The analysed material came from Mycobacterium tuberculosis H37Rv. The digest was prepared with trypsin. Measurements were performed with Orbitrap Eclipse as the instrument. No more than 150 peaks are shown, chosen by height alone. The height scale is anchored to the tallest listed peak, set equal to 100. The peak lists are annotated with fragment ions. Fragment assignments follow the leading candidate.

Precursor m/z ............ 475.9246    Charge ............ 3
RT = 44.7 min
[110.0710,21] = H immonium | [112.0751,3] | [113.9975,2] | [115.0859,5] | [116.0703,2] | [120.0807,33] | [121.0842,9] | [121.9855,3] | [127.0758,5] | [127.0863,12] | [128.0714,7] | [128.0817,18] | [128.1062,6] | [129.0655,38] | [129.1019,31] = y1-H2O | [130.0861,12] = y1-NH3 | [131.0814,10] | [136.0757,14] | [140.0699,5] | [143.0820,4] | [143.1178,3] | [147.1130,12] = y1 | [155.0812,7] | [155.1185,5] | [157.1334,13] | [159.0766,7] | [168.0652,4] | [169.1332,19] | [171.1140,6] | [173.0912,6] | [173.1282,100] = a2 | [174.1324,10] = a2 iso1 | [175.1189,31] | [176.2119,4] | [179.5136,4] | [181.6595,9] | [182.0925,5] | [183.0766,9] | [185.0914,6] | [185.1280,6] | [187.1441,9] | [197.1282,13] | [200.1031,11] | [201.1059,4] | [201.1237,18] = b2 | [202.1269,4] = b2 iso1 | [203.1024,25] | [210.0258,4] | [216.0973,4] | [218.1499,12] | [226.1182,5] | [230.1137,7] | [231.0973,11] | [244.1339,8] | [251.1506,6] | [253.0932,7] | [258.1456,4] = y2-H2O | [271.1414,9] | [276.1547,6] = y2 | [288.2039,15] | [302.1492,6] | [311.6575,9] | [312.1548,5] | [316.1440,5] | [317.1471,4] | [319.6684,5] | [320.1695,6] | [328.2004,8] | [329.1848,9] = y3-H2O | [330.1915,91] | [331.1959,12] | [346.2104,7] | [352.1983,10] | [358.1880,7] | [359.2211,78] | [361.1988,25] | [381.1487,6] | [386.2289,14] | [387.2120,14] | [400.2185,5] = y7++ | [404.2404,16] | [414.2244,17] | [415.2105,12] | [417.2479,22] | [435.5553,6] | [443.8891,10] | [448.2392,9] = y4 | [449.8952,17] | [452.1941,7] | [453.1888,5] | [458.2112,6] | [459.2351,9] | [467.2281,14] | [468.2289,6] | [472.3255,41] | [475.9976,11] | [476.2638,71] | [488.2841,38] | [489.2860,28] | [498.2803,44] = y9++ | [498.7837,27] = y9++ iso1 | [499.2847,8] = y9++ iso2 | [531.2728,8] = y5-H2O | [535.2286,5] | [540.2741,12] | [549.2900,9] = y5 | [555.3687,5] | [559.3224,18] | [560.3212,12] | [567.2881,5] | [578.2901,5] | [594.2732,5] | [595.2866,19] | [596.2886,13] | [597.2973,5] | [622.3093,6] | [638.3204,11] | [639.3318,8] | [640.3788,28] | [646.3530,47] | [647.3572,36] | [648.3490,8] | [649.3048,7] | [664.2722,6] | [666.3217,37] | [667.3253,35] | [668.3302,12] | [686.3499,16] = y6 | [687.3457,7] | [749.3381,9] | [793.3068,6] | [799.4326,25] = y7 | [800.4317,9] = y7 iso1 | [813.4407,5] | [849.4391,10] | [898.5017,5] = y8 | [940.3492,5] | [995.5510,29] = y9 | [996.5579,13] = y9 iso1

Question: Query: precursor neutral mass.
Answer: Neutral mass = 3 × (m/z − 1.00728) = 1424.752 Da.

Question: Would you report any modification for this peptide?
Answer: No, none to report.

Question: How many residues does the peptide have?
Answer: Number of residues: 13.

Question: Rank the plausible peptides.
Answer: TVTEPVLHTTAEK (high)
Further peaks fit a co-eluting peptide: TLHDQALSAAAQAK [z=3] - 218.1499 -> y2, 346.2104 -> y3, 352.1983 -> b3, 417.2479 -> y4, 467.2281 -> b4, 488.2841 -> y5, 559.3224 -> y6, 595.2866 -> b5, 646.3530 -> y7, 666.3217 -> b6